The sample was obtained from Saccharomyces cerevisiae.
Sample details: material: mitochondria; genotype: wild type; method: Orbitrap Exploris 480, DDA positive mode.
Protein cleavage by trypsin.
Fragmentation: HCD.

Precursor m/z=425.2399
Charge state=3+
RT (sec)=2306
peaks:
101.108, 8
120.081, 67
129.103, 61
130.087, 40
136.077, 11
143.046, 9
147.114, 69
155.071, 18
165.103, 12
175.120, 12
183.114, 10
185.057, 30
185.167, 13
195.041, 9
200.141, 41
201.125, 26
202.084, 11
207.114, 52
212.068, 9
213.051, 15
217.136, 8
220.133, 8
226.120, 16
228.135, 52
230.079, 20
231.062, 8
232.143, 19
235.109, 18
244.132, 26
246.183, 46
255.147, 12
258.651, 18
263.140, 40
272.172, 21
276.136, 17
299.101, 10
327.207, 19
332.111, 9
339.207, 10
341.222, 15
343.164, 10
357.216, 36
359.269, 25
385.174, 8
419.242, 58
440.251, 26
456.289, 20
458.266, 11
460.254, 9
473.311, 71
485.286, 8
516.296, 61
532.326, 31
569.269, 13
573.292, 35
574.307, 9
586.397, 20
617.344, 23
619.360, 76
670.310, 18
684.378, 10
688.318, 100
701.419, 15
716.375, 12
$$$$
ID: KDLTDDINLVK (prob. 99%)
Modified residues: none | Formula: C55H96N14O20 | Theoretical neutral mass: 1272.6925 Da | Share of listed intensity explained: 53% | Cleavages seen: 9 of 10 | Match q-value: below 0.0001 | Species: Saccharomyces cerevisiae
Ions assigned: 101.108 a1, 129.103 y1-H2O, 130.087 y1-NH3, 147.114 y1, 200.141 internal IN-CO, 226.120 b2-H2O, 228.135 internal IN, 231.062 internal DD, 244.132 b2, 246.183 y2, 327.207 internal NLV, 332.111 internal TDD, 339.207 b3-H2O, 341.222 internal INL, 343.164 internal DIN, 357.216 b3, 359.269 y3, 419.242 parent-H2O^3+, 440.251 b4-H2O, 456.289 y4-NH3, 458.266 b4, 473.311 y4, 573.292 b5, 586.397 y5, 670.310 b6-H2O, 688.318 b6, 701.419 y6